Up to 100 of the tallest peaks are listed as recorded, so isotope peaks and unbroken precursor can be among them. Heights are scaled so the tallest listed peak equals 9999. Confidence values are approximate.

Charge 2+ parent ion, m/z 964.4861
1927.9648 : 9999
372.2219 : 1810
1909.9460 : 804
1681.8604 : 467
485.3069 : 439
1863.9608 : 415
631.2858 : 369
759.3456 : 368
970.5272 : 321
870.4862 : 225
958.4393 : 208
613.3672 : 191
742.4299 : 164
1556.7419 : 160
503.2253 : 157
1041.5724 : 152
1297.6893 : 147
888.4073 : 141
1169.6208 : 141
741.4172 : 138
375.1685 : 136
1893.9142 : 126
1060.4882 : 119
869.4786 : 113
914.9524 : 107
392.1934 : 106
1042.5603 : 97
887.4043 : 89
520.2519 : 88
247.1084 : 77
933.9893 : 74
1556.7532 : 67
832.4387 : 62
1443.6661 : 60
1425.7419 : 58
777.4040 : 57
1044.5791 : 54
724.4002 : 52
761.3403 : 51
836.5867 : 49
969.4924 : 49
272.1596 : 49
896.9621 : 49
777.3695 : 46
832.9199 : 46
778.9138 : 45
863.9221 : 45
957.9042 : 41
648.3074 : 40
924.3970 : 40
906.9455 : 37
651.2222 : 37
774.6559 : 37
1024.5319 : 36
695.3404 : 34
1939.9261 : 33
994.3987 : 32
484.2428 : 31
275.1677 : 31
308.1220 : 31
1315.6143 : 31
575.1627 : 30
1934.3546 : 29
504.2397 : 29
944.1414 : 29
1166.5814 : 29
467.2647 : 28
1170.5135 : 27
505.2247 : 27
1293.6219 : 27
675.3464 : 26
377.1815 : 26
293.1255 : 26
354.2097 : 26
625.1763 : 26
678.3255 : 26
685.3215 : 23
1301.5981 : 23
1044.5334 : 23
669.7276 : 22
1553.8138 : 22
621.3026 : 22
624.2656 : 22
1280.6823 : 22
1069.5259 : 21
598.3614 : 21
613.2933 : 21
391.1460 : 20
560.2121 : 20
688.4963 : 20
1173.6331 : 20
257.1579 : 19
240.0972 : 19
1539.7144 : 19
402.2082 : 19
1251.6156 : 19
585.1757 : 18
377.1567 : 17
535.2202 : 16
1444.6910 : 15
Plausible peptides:
  VM(ox)QQQQQATQQQLPQK | 99%
Mods: oxidation on M2
Monoisotopic mass: 1926.9582 Da
Precursor mass error: -0.3 ppm
Backbone bonds with an ion: 14 of 15
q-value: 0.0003
Peak identities:
1927.9648 p
372.2219 y3
1681.8604 y14
485.3069 y4
631.2858 b5
759.3456 b6
970.5272 y8
958.4393 b8
613.3672 y5
1556.7419 b13
503.2253 b4
1041.5724 y9
1297.6893 y11
1169.6208 y10
741.4172 y6
375.1685 b3
869.4786 y7
914.9524 y15^2
887.4043 b7
247.1084 b2
832.4387 y14-H2O^2
1443.6661 b12
1425.7419 y12
777.4040 y13^2
724.4002 y6-NH3
832.9199 y14-NH3^2
1024.5319 y9-NH3
695.3404 b6-CH4SO
275.1677 y2
1315.6143 b11
1170.5135 b10-NH3
354.2097 y3-H2O
1553.8138 y13
257.1579 y2-H2O
1539.7144 b13-NH3

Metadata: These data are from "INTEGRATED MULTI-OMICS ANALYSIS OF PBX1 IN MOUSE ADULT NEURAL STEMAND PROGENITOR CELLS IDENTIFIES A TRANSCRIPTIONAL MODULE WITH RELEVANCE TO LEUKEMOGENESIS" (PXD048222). The sample under study is from Mus musculus. The proteins had been digested by trypsin. Mass spectrometer used: timsTOF Pro 2. Fragments with a clear isotope pattern were recalculated as singly charged ions.